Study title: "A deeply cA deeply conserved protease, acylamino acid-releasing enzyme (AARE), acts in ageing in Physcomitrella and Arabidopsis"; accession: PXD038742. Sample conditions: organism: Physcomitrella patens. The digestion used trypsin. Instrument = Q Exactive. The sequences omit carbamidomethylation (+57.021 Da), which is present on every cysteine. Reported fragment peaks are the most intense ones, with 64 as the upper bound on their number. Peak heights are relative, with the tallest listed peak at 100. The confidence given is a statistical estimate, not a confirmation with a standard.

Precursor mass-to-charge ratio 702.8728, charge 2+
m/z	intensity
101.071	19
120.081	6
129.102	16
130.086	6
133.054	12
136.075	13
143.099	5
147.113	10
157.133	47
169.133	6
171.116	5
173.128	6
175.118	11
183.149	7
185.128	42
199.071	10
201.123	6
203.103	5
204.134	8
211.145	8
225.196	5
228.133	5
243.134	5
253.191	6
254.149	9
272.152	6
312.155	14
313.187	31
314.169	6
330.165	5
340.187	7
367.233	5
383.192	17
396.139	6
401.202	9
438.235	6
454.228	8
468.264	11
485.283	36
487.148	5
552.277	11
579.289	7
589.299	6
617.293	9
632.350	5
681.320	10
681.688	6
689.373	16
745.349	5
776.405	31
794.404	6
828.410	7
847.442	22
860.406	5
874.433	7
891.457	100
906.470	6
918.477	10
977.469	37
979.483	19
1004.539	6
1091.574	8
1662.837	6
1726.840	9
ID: ALESLPLENYQK
Match confidence: 0.99
Alternative assignments: n/a
Calculated mass: 1403.7296 Da; Precursor error: +1.0 ppm; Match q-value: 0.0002; Precursor neutral mass: 1403.731 Da; Residues the ladder does not order: A1-L2, Y10-Q11
Fragment assignments:
101.071	19	immonium Q
120.081	6	unassigned
129.102	16	y1-H2O
130.086	6	y1-NH3
133.054	12	unassigned
136.075	13	immonium Y
143.099	5	unassigned
147.113	10	y1
157.133	47	a2
169.133	6	unassigned
171.116	5	unassigned
173.128	6	int SL-CO
175.118	11	unassigned
183.149	7	int LP-CO
185.128	42	b2
199.071	10	unassigned
201.123	6	int SL
203.103	5	unassigned
204.134	8	unassigned
211.145	8	int LP
225.196	5	unassigned
228.133	5	unassigned
243.134	5	int LE
253.191	6	unassigned
254.149	9	unassigned
272.152	6	unassigned
312.155	14	int LES-H2O
313.187	31	unassigned
314.169	6	b3
330.165	5	int LES
340.187	7	int PLE
367.233	5	unassigned
383.192	17	b4-H2O
396.139	6	unassigned
401.202	9	b4
438.235	6	y3
454.228	8	int PLEN
468.264	11	unassigned
485.283	36	unassigned
487.148	5	unassigned
552.277	11	y4
579.289	7	unassigned
589.299	6	unassigned
617.293	9	int PLENY
632.350	5	unassigned
681.320	10	y5
681.688	6	unassigned
689.373	16	unassigned
745.349	5	int PLENYQ
776.405	31	unassigned
794.404	6	y6
828.410	7	unassigned
847.442	22	unassigned
860.406	5	unassigned
874.433	7	y7-NH3
891.457	100	y7
906.470	6	unassigned
918.477	10	unassigned
977.469	37	unassigned
979.483	19	unassigned
1004.539	6	y8
1091.574	8	y9
1662.837	6	unassigned
1726.840	9	unassigned